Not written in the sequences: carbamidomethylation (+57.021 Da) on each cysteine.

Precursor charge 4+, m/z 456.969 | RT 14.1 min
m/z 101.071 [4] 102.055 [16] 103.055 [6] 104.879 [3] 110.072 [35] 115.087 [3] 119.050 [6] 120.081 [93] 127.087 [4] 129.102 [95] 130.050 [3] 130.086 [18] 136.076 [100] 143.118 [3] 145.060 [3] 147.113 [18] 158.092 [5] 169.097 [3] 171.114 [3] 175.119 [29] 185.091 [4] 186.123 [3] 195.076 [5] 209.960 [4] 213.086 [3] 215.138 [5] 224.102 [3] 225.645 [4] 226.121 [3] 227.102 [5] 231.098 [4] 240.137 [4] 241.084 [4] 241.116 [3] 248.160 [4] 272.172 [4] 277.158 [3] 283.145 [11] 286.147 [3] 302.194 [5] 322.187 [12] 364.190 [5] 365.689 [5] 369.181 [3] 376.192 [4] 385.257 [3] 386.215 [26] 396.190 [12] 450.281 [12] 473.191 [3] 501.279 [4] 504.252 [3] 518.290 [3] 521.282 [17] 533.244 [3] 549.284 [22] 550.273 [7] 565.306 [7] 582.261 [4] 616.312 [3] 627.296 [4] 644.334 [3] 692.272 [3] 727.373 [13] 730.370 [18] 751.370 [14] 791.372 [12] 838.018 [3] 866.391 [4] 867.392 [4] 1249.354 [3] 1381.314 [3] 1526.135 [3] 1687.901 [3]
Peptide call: RTQYLEENPEM[+15.9949]KDR - 0.90
Chemical formula: C75H121N23O28S
Theoretical neutral mass: 1823.8472 Da
Intensity explained: 36%
Bonds covered: 6 of 13
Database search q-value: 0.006
Protein: LL-diaminopimelate aminotransferase (PTTT1_LOCUS19974, A0A8J9T4L1)
Observed mass: 1823.847 Da
Order taken from the database: R1-Q3, E6-N8, P9-E10, M11-D13
Annotation: 101.071 (imm Q), 102.055 (imm E), 136.076 (imm Y), 158.092 (y1-NH3), 175.119 (y1), 283.145 (y4^2), 364.190 (y6-CH4SO^2), 386.215 (b3), 396.190 (y6^2), 501.279 (y4-CH4SO), 521.282 (a4), 549.284 (b4), 582.261 (y9^2), 727.373 (y6-CH4SO), 791.372 (y6)

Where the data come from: The analysed material came from Phaeodactylum tricornutum. Sample conditions: strain: Pt1 CCMP2561; material: cells; time: 7 days. Proteolysis was carried out with trypsin. Spectra from Q Exactive HF, fragmentation method HCD.